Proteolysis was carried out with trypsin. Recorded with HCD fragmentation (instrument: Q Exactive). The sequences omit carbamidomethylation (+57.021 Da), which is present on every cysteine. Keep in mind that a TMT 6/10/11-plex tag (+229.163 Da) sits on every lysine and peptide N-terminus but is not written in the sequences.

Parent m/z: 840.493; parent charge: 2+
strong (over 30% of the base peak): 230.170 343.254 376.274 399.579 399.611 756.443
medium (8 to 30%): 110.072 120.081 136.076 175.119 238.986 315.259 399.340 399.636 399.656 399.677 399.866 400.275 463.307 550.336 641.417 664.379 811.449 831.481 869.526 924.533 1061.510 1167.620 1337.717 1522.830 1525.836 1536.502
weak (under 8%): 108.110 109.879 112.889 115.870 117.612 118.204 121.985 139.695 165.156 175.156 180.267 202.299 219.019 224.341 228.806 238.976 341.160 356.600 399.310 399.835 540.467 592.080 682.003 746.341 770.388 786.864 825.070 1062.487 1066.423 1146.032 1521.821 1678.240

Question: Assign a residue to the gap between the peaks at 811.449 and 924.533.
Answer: It works out to 113.084, which fits leucine or isoleucine (L/I) (residue mass 113.084).

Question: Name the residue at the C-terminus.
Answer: K (lysine).

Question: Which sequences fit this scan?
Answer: LGLQDLFNSSK [0.99]

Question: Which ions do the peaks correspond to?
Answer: 376.274 = y(1) +K | 463.307 = y(2) +S | 550.336 = y(3) +S | 664.379 = y(4) +N | 811.449 = y(5) +F | 924.533 = y(6) +L | 1167.620 = y(8) +QD | 1337.717 = y(10) +GL | 343.254 = b(1) +L | 400.275 = b(2) +G | 641.417 = b(4) +LQ | 756.443 = b(5) +D | 869.526 = b(6) +L | 315.259 = a(1) | 831.481 = prec-H2O^2 | 120.081 = imm F | 230.170 = cleaved tag

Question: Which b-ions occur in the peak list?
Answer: b1, b2, b4, b5 and b6.

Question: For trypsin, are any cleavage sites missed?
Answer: No missed sites.